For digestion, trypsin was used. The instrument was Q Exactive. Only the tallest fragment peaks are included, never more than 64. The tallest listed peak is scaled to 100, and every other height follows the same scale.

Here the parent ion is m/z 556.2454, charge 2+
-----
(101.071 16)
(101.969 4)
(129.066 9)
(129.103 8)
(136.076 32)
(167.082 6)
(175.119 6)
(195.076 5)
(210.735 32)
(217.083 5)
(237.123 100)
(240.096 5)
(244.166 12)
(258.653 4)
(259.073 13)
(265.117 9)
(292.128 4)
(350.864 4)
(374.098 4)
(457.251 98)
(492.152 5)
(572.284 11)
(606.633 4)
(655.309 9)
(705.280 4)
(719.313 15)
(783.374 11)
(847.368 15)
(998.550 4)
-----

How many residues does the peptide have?
Length: 9 residues.

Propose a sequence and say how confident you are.
TYQM[+15.9949]DPANR
Chance of being right: 0.99

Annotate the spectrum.
a2+ = 237.123; y4+ = 457.251; imm(Y) = 136.076; imm(Q) = 101.071; y6+ = 719.313; y7+ = 847.368; y7-CH4SO+ = 783.374; y5+ = 572.284; b2+ = 265.117; y1+ = 175.119; int(YQ) = 292.128

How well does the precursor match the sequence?
Calc. m/z 556.2455, error -0.1 ppm.